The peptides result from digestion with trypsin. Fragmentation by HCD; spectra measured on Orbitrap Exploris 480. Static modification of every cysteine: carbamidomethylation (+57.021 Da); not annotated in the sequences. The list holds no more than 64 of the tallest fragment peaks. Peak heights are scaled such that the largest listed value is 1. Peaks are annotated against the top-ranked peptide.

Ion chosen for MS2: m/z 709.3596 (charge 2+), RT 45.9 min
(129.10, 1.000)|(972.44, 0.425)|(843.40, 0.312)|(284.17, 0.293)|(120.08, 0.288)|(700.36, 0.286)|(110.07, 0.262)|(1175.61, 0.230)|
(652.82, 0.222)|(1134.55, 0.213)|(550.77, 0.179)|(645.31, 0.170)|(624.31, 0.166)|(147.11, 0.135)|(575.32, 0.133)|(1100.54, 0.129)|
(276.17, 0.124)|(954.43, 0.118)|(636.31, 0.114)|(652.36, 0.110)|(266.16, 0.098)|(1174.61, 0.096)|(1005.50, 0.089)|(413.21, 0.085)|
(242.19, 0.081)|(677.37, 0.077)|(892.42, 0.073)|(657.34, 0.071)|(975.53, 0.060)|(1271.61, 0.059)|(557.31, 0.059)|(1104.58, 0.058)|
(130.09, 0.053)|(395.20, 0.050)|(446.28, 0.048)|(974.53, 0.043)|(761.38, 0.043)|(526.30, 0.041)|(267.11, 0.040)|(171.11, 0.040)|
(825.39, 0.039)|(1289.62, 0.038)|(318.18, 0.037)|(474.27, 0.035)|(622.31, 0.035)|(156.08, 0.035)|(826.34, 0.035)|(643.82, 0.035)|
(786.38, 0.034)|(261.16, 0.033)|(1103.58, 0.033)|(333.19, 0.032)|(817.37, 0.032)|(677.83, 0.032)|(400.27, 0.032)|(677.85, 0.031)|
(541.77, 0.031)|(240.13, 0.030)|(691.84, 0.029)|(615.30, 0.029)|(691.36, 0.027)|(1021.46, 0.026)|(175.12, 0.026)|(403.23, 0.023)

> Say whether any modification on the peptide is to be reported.
No.

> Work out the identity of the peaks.
147.11,y1 +K
284.17,y2 +H
413.21,y3 +E
526.30,y4 +I
657.34,y5 +M
786.38,y6 +E
843.40,y7 +G
972.44,y8 +E
1100.54,y9 +K
550.77,y9²⁺
624.31,y10²⁺ +F
652.82,y11²⁺ +G
171.11,b2 +LG
318.18,b3 +F
446.28,b4 +K
575.32,b5 +E
761.38,b7 +GE
892.42,b8 +M
1005.50,b9 +I
1134.55,b10 +E
1271.61,b11 +H
636.31,b11²⁺
129.10,y1-H2O
130.09,y1-NH3
266.16,y2-H2O
395.20,y3-H2O
825.39,y7-H2O
954.43,y8-H2O
541.77,y9-H2O²⁺
615.30,y10-H2O²⁺
643.82,y11-H2O²⁺
557.31,b5-H2O
700.36,precursor-H2O²⁺
267.11,int(EH)
276.17,int(FK)
333.19,int(GFK)
110.07,imm(H)
120.08,imm(F)

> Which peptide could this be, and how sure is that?
LGFKEGEMIEHK
Match probability: 0.99
Not ruled out: none

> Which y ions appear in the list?
y1, y2, y3, y4, y5, y6, y7, y8, y9, y10 and y11.

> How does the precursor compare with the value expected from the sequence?
From the calculated m/z, 709.3608, an error of -1.8 ppm follows.

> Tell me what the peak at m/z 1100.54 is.
Ion y9 is the peak at m/z 1100.54: the last 9 residues (KEGEMIEHK), charge 1+.